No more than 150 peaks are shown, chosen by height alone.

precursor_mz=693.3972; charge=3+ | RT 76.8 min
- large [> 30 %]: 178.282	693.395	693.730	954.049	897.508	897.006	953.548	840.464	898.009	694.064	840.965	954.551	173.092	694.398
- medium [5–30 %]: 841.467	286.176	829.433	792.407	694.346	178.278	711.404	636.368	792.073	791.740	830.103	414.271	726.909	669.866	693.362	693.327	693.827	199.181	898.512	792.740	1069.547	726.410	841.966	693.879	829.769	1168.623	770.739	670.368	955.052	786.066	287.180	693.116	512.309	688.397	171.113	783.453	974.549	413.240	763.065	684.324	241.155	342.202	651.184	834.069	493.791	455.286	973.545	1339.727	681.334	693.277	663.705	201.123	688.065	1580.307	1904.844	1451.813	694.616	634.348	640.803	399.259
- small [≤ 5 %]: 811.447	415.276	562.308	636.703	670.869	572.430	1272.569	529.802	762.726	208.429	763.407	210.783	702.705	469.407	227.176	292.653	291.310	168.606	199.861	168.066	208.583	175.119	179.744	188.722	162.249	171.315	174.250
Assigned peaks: 414.27 -> y4; 711.40 -> y7; 1069.55 -> y10; 1168.62 -> y11; 634.35 -> y12^2+; 669.87 -> y13^2+; 1451.81 -> y14; 726.41 -> y14^2+; 840.46 -> y16^2+; 897.01 -> y17^2+; 953.55 -> y18^2+; 173.09 -> b2; 286.18 -> b3; 399.26 -> b4; 693.40 -> prec^3+; 171.11 -> int. AV; 199.18 -> int. II-CO; 227.18 -> int. II; 342.20 -> int. IID; 413.24 -> int. AIID; 455.29 -> int. IIDI; 287.18 -> b3 isotope; 415.28 -> y4 isotope; 670.37 -> y13^2+ isotope; 670.87 -> y13^2+ 2nd isotope; 693.73 -> prec^3+ isotope; 694.06 -> prec^3+ 2nd isotope; 694.40 -> prec^3+ 3rd isotope; 726.91 -> y14^2+ isotope; 840.97 -> y16^2+ isotope; 841.47 -> y16^2+ 2nd isotope; 841.97 -> y16^2+ 3rd isotope; 897.51 -> y17^2+ isotope; 898.01 -> y17^2+ 2nd isotope; 898.51 -> y17^2+ 3rd isotope; 954.05 -> y18^2+ isotope; 954.55 -> y18^2+ 2nd isotope; 955.05 -> y18^2+ 3rd isotope
Putative IDs: {"TAIIDIIAVVDKDPEAPGLK": "99%"}
Theoretical neutral mass: 2077.1671 Da
Precursor mass error: +1.3 ppm
Share of listed intensity explained: 63%
Bond coverage: 10 of 19
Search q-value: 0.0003
Organism: Bacillus subtilis
Neutral mass: 2077.170 Da
Order not shown by the fragments: T1-A2, D5-I6, D11-D13, P14-A16, P17-K20

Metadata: The sample was prepared from Bacillus subtilis subsp. subtilis str. 168. Conditions of this sample: strain: 168; material: cells, soluble proteome; treatment: in-cell crosslinking with DSSO; extract: crosslinked peptides enriched by cation exchange and size exclusion chromatography. Enzymatic digestion was performed using trypsin. Spectra were acquired on Orbitrap Fusion Lumos.